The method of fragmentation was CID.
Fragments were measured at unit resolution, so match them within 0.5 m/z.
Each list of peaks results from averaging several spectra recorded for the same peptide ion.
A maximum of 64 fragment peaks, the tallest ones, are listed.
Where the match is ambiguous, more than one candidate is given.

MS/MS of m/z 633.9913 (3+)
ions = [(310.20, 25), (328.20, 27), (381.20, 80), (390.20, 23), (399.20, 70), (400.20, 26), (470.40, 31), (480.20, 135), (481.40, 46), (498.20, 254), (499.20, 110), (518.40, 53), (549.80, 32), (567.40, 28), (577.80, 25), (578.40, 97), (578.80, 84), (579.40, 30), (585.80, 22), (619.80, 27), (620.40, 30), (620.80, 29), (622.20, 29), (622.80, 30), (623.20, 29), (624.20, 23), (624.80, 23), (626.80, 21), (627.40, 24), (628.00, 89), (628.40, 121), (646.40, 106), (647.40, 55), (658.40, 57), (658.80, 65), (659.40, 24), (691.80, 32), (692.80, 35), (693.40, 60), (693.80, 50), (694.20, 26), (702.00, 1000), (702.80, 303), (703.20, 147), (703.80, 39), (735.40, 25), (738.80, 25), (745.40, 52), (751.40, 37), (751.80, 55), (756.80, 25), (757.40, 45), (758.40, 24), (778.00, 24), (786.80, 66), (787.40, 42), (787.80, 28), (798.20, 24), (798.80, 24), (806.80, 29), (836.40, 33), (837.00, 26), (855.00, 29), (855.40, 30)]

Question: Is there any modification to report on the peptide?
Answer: Affirmative: carbamidomethylation on C7.

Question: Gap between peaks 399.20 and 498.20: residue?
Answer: Delta = 99.00; match: valine (V) (residue mass 99.07).

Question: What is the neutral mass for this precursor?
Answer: In daltons, 1898.952, from (m/z − 1.00728) × 3.

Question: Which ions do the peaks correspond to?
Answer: 702.00 y12++, 498.20 b5, 480.20 b5-H2O, 499.20 b5 M+1, 646.40 y5, 578.40 b11++ or y10++, 381.20 b4-H2O, 399.20 b4, 647.40 y5 M+1, 518.40 y4, 481.40 b5-H2O M+1, 751.40 y13++, 328.20 b3, 400.20 b4 M+1, 310.20 b3-H2O

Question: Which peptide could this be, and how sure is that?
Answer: EVVAVSC[+57.0215]GPQQVQETIR
Probability correct: 0.99
Lower-ranked matches: none in contention

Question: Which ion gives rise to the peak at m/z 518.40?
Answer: It is y4 at m/z 518.40: the last 4 residues (ETIR), charge 1+.

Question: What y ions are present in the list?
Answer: y4, y5, y12 and y13.